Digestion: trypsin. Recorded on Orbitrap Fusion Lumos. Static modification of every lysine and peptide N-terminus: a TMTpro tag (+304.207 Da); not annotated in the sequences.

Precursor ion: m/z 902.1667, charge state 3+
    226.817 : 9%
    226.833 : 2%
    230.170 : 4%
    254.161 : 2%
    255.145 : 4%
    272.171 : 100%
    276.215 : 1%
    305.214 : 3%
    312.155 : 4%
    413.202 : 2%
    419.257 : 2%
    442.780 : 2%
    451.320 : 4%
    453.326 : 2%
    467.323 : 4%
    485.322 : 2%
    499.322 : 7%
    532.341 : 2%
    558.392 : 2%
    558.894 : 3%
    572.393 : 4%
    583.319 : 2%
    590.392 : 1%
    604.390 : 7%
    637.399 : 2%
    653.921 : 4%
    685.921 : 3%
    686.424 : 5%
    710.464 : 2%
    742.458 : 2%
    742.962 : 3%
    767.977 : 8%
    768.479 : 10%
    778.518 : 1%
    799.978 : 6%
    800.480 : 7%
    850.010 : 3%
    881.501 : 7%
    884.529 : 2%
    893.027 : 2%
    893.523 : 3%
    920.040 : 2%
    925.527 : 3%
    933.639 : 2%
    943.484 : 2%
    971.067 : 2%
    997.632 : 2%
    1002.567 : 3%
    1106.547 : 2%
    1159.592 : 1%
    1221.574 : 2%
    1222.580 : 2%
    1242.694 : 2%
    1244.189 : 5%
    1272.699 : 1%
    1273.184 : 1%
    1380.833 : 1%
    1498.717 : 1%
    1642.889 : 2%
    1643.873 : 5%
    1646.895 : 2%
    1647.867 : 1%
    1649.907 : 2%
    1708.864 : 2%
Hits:
  M(+15.99)KLPIYLDYSATTPVDPR (0.99)
Modifications: oxidation on M1 | Monoisotopic mass: 2703.4803 Da | Intensity explained: 59% | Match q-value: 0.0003
Interpreted peaks: 254.161 [y2-H2O], 255.145 [y2-NH3], 272.171 [y2], 305.214 [intact tag], 312.155 [PVD internal], 413.202 [TPVD internal], 442.780 [b2^2], 499.322 [b3^2], 583.319 [y5], 604.390 [b5^2], 685.921 [b6^2], 742.458 [b7^2], 742.962 [b7^2 isotope], 799.978 [b8^2], 800.480 [b8^2 isotope], 881.501 [b9^2], 933.639 [b3-CH4SO], 943.484 [y9], 997.632 [b3], 1106.547 [y10], 1221.574 [y11], 1222.580 [y11 isotope]